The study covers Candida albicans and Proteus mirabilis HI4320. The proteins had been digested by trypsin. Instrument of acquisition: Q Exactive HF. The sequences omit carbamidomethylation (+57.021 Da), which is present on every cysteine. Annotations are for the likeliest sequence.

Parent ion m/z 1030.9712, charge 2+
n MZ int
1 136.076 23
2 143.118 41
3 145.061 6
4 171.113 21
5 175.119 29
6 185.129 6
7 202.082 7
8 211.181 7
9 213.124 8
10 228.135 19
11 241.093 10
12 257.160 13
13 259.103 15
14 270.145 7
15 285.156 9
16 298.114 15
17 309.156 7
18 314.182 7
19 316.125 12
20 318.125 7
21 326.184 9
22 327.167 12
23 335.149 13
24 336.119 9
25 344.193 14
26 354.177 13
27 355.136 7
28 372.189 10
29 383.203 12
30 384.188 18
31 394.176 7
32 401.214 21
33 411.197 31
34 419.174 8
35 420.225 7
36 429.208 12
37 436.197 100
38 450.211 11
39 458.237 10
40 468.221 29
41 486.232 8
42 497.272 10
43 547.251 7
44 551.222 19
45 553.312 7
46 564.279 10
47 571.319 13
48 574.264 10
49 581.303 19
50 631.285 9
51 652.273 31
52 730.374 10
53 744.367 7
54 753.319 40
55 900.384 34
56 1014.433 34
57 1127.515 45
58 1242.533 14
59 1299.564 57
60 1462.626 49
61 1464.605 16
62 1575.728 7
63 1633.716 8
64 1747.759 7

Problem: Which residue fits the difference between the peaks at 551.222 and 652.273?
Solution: Taking the difference yields 101.051, in agreement with threonine (T), residue mass 101.048.

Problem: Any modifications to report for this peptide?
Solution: No, nothing to report.

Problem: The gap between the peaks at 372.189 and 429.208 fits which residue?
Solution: Measured gap 57.019 versus residue mass 57.021: a match to glycine (G).

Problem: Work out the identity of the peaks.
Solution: [(175.119, "y1 +R"), (335.149, "y2 +C"), (436.197, "y3 +T"), (551.222, "y4 +D"), (652.273, "y5 +T"), (753.319, "y6 +T"), (900.384, "y7 +F"), (1014.433, "y8 +N"), (1127.515, "y9 +L"), (1242.533, "y10 +D"), (1299.564, "y11 +G"), (1462.626, "y12 +Y"), (171.113, "b2 +GI"), (228.135, "b3 +G"), (372.189, "b5 +SG"), (429.208, "b6 +G"), (486.232, "b7 +G"), (318.125, "y2-NH3"), (419.174, "y3-NH3"), (354.177, "b5-H2O"), (411.197, "b6-H2O"), (468.221, "b7-H2O"), (581.303, "b8-H2O"), (744.367, "b9-H2O"), (143.118, "a2"), (344.193, "a5"), (401.214, "a6"), (458.237, "a7"), (145.061, "int. GS"), (202.082, "int. GSG"), (259.103, "int. GSGG"), (285.156, "int. GGGL"), (336.119, "int. YGD"), (136.076, "immonium Y")]

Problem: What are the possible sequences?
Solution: GIGSGGGLYGDLNFTTDTCR
Match confidence: very strong, 99%

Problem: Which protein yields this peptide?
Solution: Oxidoreductase, Fe-S subunit (PMI0070, B4EU07, Proteus mirabilis), residues 106 to 125.

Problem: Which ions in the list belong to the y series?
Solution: y1, y2, y3, y4, y5, y6, y7, y8, y9, y10, y11 and y12.

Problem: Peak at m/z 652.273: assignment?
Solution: It is y5 at m/z 652.273: the last 5 residues (TDTCR), charge 1+.